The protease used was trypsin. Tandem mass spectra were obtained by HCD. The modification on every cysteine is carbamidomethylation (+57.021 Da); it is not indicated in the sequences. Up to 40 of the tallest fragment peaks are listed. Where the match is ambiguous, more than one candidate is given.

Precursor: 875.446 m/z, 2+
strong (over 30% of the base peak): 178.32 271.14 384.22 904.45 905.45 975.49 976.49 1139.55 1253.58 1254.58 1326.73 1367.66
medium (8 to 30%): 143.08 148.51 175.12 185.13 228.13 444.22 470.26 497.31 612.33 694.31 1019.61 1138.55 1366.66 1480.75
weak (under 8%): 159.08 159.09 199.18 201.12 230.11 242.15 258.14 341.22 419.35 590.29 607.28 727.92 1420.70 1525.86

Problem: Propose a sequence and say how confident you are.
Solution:
  (carb)-VQLLDYAPLSYGPDR 90%

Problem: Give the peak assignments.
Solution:
  175.12 y1 +R
  444.22 y4 +GPD
  607.28 y5 +Y
  694.31 y6 +S
  904.45 y8 +PL
  975.49 y9 +A
  1138.55 y10 +Y
  1253.58 y11 +D
  1366.66 y12 +L
  143.08 b1 +(carb)-V
  271.14 b2 +Q
  384.22 b3 +L
  497.31 b4 +L
  612.33 b5 +D
  201.12 int. LS
  242.15 int. QL
  470.26 int. QLLD

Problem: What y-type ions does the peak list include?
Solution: y1, y4, y5, y6, y8, y9, y10, y11 and y12.